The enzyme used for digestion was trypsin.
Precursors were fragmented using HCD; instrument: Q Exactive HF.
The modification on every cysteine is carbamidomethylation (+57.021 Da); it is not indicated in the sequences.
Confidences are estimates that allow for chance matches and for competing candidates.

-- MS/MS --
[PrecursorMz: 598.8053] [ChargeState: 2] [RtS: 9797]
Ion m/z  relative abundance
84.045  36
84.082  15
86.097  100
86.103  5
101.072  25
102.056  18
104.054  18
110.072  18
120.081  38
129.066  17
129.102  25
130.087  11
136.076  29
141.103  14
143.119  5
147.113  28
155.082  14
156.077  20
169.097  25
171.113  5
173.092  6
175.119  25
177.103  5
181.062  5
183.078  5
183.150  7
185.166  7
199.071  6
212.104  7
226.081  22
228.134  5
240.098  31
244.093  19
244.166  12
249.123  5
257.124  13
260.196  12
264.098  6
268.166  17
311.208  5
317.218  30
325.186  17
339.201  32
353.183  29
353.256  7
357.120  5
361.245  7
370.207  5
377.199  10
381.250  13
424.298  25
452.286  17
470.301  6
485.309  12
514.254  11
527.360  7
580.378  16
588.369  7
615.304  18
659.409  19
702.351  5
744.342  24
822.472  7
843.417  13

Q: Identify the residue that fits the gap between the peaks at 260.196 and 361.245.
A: The gap equals 101.049 and corresponds to threonine (T), which has a residue mass of 101.048.

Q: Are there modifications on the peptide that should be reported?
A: None.

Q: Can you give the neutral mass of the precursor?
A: 1195.596 Da, the result of (m/z minus 1.00728) times 2.

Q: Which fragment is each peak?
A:
147.113	y1 +K
260.196	y2 +L
361.245	y3 +T
588.369	y5 +VQ
659.409	y6 +A
822.472	y7 +Y
244.093	b2 +EN
129.102	y1-H2O
130.087	y1-NH3
226.081	b2-H2O
357.120	b3-H2O
102.056	a1
84.045	imm(E-H2O)
84.082	imm(K-NH3)
86.097	imm(L/I)
101.072	imm(Q)
104.054	imm(M)
136.076	imm(Y)

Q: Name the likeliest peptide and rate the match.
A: ENMYAVQTLK, 99%

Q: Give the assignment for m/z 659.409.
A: Ion: y6. m/z: 659.409. Corresponds to the last 6 residues (AVQTLK), charge 1+.

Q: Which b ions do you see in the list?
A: b2.